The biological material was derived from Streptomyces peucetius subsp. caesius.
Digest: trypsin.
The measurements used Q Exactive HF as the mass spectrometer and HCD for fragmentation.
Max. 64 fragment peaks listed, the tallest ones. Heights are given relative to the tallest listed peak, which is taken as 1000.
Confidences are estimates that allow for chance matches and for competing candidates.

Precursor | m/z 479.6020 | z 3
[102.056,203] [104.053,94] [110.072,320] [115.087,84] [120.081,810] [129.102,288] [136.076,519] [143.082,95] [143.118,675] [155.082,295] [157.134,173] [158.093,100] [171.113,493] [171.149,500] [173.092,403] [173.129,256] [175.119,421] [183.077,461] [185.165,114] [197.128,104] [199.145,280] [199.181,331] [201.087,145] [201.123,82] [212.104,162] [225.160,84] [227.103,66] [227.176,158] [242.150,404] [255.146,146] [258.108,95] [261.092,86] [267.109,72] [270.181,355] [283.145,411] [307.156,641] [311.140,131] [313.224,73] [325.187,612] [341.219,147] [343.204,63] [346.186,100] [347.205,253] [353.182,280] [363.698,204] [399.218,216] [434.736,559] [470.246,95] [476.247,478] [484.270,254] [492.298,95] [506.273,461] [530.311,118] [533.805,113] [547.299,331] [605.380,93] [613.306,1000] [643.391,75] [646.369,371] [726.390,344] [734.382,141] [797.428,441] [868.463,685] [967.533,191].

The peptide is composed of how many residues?
Number of residues: 14.

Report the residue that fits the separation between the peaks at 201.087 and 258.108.
The observed gap, 57.021, agrees with the residue mass of glycine (G), 57.021.

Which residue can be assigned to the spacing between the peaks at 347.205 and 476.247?
Measured gap 129.042 versus residue mass 129.043: a match to glutamate (E).

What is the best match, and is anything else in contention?
EAGLVVAAIHEATR
Match confidence: almost certain

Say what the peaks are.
{"613.31": "y5", "868.46": "y8", "143.12": "internal GL-CO", "307.16": "y5^2", "434.74": "y8^2", "171.15": "internal VV-CO", "171.11": "internal GL", "476.25": "y4", "183.08": "b2-H2O", "797.43": "y7", "175.12": "y1", "242.15": "internal AGL", "173.09": "a2", "270.18": "internal GLV", "726.39": "y6", "110.07": "immonium H", "199.15": "internal VV", "353.18": "b4-H2O", "484.27": "y9^2", "347.21": "y3", "399.22": "y7^2", "363.70": "y6^2", "102.06": "a1", "967.53": "y9", "341.22": "internal AGLV", "201.09": "b2", "533.81": "y10^2", "158.09": "y1-NH3", "143.08": "internal AA", "258.11": "b3", "115.09": "internal AA-CO", "267.11": "internal HE"}

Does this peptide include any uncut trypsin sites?
None were missed.

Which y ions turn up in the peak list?
y1, y3, y4, y5, y6, y7, y8, y9 and y10.

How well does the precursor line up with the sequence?
The m/z should be 479.6001 in theory, so the error is +4.1 ppm.

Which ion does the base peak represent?
The ion y5 gives the peak at m/z 613.306; it corresponds to the last 5 residues (HEATR), charge 1+.